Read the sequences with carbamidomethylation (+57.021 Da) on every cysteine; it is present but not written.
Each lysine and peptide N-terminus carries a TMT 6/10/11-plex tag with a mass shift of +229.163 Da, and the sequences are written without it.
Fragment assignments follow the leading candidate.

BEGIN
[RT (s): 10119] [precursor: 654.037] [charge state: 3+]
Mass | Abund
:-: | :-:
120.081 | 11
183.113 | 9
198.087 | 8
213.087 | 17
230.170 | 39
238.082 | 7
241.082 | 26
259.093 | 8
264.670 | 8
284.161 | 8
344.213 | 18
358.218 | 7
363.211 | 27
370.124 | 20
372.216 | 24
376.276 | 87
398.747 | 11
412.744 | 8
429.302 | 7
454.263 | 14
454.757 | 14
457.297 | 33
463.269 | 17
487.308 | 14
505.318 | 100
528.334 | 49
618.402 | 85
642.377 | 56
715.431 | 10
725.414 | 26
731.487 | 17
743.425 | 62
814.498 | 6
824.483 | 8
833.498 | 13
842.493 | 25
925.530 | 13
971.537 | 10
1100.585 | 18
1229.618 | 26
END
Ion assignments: 505.318 -> y2, 376.276 -> y1, 618.402 -> y3, 743.425 -> b5, 642.377 -> b4, 528.334 -> b3, 230.170 -> intact tag, 457.297 -> b2, 241.082 -> int T[+27.9949]E-H2O, 1229.618 -> b9, 725.414 -> b5-H2O, 842.493 -> b6, 1100.585 -> b8, 344.213 -> b1, 731.487 -> y4, 487.308 -> y2-H2O, 715.431 -> a5, 971.537 -> b7, 259.093 -> int T[+27.9949]E, 824.483 -> b6-H2O, 429.302 -> a2, 814.498 -> a6
Peptide call: NLANTVT[+27.9949]EEILEK, 90%
Mods: formylation on T7
Molecular formula: C80[13C]8H148N18[15N]2O29
Calculated monoisotopic mass: 1959.0930 Da
Backbone bonds with an ion: 12 of 12
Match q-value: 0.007
Source protein: Heterogeneous nuclear ribonucleoprotein Q (SYNCRIP, O60506)
Residues: 344-356
Taxon: Homo sapiens
Neutral mass: 1959.089 Da

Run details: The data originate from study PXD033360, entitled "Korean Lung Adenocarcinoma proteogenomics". Organism: Homo sapiens. Recorded for this sample: material: lung tissue; clinical group: never-smoker lung adenocarcinoma without EGFR or ALK alteration; extract: tryptic peptides, high-pH reversed-phase fraction, global proteome; fraction: 10. Cleaved with trypsin. Acquisition: HCD on Q Exactive.